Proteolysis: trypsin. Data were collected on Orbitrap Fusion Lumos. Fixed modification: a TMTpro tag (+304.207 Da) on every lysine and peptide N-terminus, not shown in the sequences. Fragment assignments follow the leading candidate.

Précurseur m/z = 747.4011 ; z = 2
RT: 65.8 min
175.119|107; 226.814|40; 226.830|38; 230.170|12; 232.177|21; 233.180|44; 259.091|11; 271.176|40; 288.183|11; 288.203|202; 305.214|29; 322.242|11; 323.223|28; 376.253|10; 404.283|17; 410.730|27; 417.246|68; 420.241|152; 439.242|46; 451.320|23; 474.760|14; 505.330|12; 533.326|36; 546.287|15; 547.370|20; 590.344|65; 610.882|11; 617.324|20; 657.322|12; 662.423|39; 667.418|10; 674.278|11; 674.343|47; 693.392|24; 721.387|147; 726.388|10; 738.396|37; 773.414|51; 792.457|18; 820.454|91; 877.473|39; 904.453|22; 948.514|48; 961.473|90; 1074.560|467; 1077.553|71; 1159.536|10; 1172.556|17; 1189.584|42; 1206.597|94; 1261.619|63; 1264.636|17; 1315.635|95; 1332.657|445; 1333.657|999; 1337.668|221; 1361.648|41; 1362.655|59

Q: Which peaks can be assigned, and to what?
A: y1 +R = 175.119, y2 +L = 288.203, y3 +E = 417.246, y4 +E = 546.287, y5 +A = 617.324, y6 +G = 674.343, y7 +V = 773.414, y8 +M = 904.453, y9 +G = 961.473, y10 +L = 1074.560, b1 +D = 420.241, b2 +L = 533.326, b3 +G = 590.344, b4 +M = 721.387, b5 +V = 820.454, b6 +G = 877.473, b7 +A = 948.514, b8 +E = 1077.553, b9 +E = 1206.597, y2-NH3 = 271.176, y6-NH3 = 657.322, a2 = 505.330, a4 = 693.392, a5 = 792.457, parent-H2O 2+ = 738.396, int EE = 259.091, tag ion = 305.214

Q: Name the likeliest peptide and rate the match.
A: DLGMVGAEELR
Estimated probability: 99%

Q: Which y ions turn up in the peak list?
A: y1, y2, y3, y4, y5, y6, y7, y8, y9 and y10.

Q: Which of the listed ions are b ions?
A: b1, b2, b3, b4, b5, b6, b7, b8 and b9.

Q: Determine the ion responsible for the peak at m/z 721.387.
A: What appears at m/z 721.387 is b4, namely the first 4 residues (DLGM), charge 1+.